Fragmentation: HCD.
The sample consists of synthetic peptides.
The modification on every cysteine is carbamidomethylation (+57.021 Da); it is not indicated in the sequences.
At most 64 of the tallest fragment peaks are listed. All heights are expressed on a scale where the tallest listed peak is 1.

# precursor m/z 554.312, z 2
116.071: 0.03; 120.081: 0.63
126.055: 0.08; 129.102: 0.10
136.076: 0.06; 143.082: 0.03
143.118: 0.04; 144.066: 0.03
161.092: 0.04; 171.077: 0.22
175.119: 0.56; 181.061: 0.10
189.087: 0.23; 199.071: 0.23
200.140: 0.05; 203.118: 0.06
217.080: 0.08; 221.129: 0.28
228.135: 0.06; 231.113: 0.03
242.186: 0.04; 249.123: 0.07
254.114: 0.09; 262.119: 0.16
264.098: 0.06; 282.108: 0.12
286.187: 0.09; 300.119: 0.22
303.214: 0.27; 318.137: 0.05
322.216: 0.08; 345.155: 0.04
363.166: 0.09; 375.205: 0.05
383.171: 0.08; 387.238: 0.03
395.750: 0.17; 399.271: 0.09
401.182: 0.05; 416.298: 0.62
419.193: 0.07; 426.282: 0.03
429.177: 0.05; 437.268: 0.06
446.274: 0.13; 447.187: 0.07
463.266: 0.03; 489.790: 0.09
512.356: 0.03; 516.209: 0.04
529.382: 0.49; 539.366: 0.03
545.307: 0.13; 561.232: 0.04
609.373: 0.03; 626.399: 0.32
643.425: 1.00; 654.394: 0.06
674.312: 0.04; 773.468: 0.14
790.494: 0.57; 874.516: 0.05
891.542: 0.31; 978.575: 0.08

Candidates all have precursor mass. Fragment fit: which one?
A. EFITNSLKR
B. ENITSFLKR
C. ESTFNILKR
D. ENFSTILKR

Option C, ESTFNILKR. Matched fragment ions of the b and y series: 5 for A, 5 for B, 13 for C and 6 for D.

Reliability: high
Fragment annotation:
120.081	imm F
175.119	y1
189.087	a2
199.071	b2-H2O
200.140	int NI-CO
217.080	b2
221.129	int TF-CO
228.135	int NI
231.113	int TF-H2O
242.186	int LK
249.123	int TF
262.119	int FN
286.187	y2-NH3
300.119	b3-H2O
303.214	y2
322.216	y5^2
345.155	int TFN-H2O
363.166	int TFN
375.205	int FNI
387.238	y6-NH3^2
395.750	y6^2
399.271	y3-NH3
416.298	y3
437.268	y7-H2O^2
446.274	y7^2
447.187	b4-H2O
489.790	y8^2
512.356	y4-NH3
529.382	y4
545.307	precursor-H2O^2
561.232	b5-H2O
626.399	y5-NH3
643.425	y5
674.312	b6-H2O
773.468	y6-NH3
790.494	y6
874.516	y7-NH3
891.542	y7
978.575	y8